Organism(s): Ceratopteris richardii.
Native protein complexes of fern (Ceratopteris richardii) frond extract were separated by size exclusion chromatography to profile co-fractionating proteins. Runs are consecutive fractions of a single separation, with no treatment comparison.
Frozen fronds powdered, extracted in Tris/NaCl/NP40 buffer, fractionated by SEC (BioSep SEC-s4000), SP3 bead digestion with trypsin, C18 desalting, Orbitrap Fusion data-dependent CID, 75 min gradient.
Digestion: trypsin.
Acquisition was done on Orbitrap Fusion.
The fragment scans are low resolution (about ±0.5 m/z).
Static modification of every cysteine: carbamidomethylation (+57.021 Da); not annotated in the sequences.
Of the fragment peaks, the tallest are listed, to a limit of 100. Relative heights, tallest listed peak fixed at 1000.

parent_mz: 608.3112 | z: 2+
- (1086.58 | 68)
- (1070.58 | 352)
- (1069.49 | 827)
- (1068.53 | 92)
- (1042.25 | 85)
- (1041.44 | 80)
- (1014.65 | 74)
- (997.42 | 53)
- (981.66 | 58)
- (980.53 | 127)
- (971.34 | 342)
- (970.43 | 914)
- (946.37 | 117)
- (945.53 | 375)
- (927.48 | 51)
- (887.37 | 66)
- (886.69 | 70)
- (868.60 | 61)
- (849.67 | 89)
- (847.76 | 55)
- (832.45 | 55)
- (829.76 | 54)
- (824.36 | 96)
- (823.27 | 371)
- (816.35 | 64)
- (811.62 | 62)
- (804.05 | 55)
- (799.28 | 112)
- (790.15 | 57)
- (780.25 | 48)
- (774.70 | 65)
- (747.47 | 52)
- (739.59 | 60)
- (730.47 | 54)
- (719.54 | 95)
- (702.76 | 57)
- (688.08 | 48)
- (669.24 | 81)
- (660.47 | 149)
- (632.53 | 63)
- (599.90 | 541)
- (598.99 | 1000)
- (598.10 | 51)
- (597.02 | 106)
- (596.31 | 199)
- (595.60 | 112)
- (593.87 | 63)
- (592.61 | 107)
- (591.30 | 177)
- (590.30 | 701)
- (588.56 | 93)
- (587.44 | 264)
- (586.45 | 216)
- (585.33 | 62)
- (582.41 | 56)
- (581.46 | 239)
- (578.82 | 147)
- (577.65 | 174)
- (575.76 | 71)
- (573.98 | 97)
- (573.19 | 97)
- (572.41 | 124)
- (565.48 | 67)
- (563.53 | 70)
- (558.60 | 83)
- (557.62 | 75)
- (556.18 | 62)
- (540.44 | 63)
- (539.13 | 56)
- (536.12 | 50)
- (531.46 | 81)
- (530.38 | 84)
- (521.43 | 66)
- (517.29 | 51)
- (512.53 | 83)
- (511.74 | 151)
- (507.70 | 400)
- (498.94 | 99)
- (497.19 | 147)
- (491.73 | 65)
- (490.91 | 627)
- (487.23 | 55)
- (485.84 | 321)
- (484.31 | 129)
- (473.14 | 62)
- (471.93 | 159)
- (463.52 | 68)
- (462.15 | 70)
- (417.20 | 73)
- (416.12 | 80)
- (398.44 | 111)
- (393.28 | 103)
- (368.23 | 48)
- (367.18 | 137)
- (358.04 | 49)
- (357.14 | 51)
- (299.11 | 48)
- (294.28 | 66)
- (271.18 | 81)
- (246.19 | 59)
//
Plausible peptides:
1. GGRPEYYFVK [99%]
Modifications: none
Precursor mass error: -0.5 ppm
Intensity explained: 38%
Cleavages seen: 6 of 9
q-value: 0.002
From protein: NAD(P)-binding domain-containing protein (KP509_28G042600, A0A8T2RDC5)
Precursor neutral mass: 1214.608 Da
Residues the ladder does not order: G1-R3, P4-E5
Fragment annotation:
prec-H2O++	598.99
b8+	970.43
b9+	1069.49
y7+	945.53
b7+	823.27
b9+ isotope	1070.58
b8+ isotope	971.34
b8++	485.84
b6+	660.47
b5+	497.19
y7+ isotope	946.37
y3+	393.28
b7+ isotope	824.36
y5+	719.54
b3+	271.18
y4+	556.18
y2+	246.19
y7-H2O+	927.48